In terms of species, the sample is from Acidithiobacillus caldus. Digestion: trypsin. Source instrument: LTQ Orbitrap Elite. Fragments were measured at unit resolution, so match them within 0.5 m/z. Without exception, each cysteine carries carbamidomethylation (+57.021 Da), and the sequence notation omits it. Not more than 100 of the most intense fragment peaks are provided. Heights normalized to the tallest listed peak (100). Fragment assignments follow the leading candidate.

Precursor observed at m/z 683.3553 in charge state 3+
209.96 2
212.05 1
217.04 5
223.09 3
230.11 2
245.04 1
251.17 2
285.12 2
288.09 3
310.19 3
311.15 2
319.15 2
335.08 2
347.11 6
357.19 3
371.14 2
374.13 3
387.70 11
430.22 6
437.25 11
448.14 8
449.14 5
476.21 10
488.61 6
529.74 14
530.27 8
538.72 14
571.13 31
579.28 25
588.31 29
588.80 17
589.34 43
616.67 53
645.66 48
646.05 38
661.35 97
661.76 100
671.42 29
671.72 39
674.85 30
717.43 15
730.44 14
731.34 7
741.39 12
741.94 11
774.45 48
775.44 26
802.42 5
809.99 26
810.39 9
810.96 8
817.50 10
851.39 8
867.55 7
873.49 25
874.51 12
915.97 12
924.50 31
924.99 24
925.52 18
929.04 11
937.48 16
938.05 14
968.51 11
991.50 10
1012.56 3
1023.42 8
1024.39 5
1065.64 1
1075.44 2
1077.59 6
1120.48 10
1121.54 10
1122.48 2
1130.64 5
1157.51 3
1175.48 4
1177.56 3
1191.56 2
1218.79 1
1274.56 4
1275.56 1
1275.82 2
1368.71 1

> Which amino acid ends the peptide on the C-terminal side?
It is arginine (R).

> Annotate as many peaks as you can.
- 347.11: y3 +GDR
- 476.21: y4 +E
- 589.34: y5 +L
- 717.43: y6 +K
- 774.45: y7 +G
- 387.70: y7²⁺
- 873.49: y8 +V
- 437.25: y8²⁺
- 1130.64: y11 +GTV
- 1368.71: y13 +HT
- 741.39: y14²⁺ +L
- 809.99: y15²⁺ +H
- 867.55: y16²⁺ +D
- 924.50: y18²⁺ +GG
- 645.66: y19³⁺ +S
- 430.22: b5
- 817.50: b8 +HLH
- 538.72: b11²⁺ +TGT
- 1175.48: b12 +V
- 588.31: b12²⁺
- 1274.56: b13 +V
- 730.44: b15²⁺ +GK
- 851.39: b17²⁺ +LE
- 937.48: b19²⁺ +GD
- 529.74: b11-H2O²⁺
- 1157.51: b12-H2O
- 616.67: y12²⁺ or y18³⁺
- 775.44: y7 isotope
- 874.51: y8 isotope
- 1275.56: b13 isotope

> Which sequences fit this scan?
LSGGDHLHTGTVVGKLEGDR (almost certain)

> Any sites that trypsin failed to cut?
Missed after K15; count 1.

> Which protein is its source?
Ribulose bisphosphate carboxylase large chain (cbbL, A0A1E7YS71), residues 312 to 331.

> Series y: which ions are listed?
y3, y4, y5, y6, y7, y8, y11, y13, y14, y15, y16, y18 and y19.

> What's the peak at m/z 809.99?
For m/z 809.99, the assignment is y15²⁺: the last 15 residues (HLHTGTVVGKLEGDR), charge 2+.